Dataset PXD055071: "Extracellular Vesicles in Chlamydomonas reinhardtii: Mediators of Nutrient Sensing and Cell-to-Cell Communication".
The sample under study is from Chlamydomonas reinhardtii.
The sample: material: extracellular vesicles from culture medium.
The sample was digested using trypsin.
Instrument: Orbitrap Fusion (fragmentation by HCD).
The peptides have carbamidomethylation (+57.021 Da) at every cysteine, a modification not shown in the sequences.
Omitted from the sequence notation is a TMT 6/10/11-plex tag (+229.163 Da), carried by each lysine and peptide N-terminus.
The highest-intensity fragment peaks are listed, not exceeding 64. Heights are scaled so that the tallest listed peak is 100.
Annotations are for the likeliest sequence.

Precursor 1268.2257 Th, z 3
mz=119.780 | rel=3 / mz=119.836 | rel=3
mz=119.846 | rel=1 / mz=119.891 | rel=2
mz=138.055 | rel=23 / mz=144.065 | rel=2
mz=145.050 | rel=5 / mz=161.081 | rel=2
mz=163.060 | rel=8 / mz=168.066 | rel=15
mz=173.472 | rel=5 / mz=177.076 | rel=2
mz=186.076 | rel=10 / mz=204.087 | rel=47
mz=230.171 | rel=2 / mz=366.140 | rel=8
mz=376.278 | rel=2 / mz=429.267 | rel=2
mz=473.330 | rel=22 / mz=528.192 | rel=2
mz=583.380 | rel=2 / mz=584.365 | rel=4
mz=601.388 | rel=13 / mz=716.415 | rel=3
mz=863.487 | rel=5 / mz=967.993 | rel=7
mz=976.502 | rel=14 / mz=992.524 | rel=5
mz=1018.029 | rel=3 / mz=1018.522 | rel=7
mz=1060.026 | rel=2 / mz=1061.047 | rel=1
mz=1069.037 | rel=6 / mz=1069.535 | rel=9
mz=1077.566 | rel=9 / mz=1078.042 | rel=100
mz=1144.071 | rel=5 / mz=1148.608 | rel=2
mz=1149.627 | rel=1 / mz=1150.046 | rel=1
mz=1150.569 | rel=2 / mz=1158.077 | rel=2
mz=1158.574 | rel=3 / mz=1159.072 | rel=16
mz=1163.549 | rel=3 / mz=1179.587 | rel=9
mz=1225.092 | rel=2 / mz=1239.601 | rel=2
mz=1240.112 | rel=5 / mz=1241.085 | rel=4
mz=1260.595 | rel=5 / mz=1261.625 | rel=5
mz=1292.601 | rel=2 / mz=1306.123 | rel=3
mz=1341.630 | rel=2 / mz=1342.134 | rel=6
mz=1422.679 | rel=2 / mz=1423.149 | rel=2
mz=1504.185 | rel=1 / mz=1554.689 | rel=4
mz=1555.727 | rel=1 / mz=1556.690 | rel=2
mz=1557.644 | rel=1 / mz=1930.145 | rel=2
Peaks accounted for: 376.278 [y(1) +K]; 473.330 [y(2) +P]; 601.388 [y(3) +Q]; 716.415 [y(4) +D]; 863.487 [y(5) +F]; 992.524 [y(6) +E]; 1148.608 [y(8) +GV]; 429.267 [b(2) +AQ]; 583.380 [y(3)-H2O]; 584.365 [y(3)-NH3]; 138.055 [HexNAc fragment]; 144.065 [HexNAc fragment]; 168.066 [HexNAc-2H2O]; 186.076 [HexNAc-H2O]; 204.087 [HexNAc]; 366.140 [HexHexNAc]; 528.192 [Hex2HexNAc]; 976.502 [Y0^2]; 1078.042 [Y1^2]; 1179.587 [Y2^2]; 1260.595 [Y3^2]; 1341.630 [Y4^2]; 230.171 [intact tag]; 1342.134 [Y4^2 isotope]
Leading candidate: AQNCTGVEFDQPK, glycosylated (about 1851 Da of glycan, composition uncertain)
Conf.: fairly confident